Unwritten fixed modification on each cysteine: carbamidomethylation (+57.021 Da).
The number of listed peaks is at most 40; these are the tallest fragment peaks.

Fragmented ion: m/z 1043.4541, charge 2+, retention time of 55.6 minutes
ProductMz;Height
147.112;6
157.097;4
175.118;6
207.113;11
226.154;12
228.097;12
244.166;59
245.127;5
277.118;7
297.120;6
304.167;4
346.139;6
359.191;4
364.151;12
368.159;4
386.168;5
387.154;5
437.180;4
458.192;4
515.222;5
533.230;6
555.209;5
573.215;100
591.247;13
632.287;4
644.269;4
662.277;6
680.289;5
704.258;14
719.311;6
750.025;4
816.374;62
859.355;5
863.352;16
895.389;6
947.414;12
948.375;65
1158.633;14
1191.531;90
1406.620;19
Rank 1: ASGTSFESQPFMPSSDADPK 90%
Modified residues: none | Monoisotopic mass: 2084.8997 Da | Neutral mass: 2084.894 Da | Residues whose order the peaks leave open: A1-E7, S8-Q9, P10-F11, S15-A17
Ions assigned: 147.112 -> y1 | 226.154 -> y2-H2O | 244.166 -> y2 | 245.127 -> internal PF | 277.118 -> internal FE | 346.139 -> internal SFE-H2O | 359.191 -> y3 | 364.151 -> internal SFE | 386.168 -> b5-H2O | 533.230 -> b6-H2O | 573.215 -> internal PSSDAD | 632.287 -> y6 | 662.277 -> b7-H2O | 680.289 -> b7 | 719.311 -> y7 | 816.374 -> y8 | 895.389 -> b9 | 947.414 -> y9 | 1191.531 -> y11 | 1406.620 -> y13

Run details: The sample was taken from Phaeocystis antarctica. The study examines how the Antarctic haptophyte Phaeocystis antarctica responds to a matrix of iron and vitamin B12 conditions, testing whether it requires B12. Cultures were analysed by label-free shotgun proteomics with proteogenomics, which detected a B12-independent methionine synthase fusion protein (MetE-fusion). The protein sample was treated with trypsin for digestion. Data acquired on Q Exactive.